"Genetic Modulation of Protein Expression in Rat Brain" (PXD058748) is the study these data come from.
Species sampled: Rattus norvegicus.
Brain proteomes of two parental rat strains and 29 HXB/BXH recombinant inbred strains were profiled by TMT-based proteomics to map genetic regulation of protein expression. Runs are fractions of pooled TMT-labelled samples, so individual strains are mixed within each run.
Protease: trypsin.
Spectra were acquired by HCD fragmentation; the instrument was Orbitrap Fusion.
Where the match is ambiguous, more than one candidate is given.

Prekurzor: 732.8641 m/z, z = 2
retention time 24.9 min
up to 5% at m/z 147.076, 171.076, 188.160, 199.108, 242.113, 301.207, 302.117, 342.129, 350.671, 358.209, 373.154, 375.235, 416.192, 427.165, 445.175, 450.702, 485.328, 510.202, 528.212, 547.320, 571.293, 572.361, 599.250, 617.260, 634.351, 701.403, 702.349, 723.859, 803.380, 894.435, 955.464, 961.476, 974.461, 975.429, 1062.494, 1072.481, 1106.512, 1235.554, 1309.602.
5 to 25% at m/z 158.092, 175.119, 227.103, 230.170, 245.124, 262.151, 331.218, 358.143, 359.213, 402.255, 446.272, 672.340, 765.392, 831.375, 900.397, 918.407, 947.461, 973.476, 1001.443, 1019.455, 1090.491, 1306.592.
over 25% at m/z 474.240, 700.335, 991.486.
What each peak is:
175.119: y1 +R
262.151: y2 +S
375.235: y3 +L
446.272: y4 +A
547.320: y5 +T
634.351: y6 +S
765.392: y7 +M
894.435: y8 +E
991.486: y9 +P
1106.512: y10 +D
359.213: b1 +(tmt)-E
474.240: b2 +D
571.293: b3 +P
700.335: b4 +E
831.375: b5 +M
918.407: b6 +S
1019.455: b7 +T
1090.491: b8 +A
158.092: y1-NH3
245.124: y2-NH3
358.209: y3-NH3
973.476: y9-H2O
974.461: y9-NH3
900.397: b6-H2O
1001.443: b7-H2O
1072.481: b8-H2O
331.218: a1
672.340: a4
803.380: a5
1062.494: a8
723.859: p-H2O^2
199.108: internal PE-CO
227.103: internal PE
342.129: internal DPE
358.143: internal PEM
445.175: internal PEMS
617.260: internal PEMSTA
230.170: cleaved tag
Plausible peptides:
#1 (tmt)-EDPEMSTALSR (99%)
Modified residues: a TMT 6/10/11-plex tag on the N-terminus
Molecular formula: C57[13C]4H102N15[15N]O23S
Precursor mass error: +0.5 ppm
Intensity explained: 83%
Cleavages seen: 10 of 10
Species: Rattus norvegicus
Order not shown by the fragments: none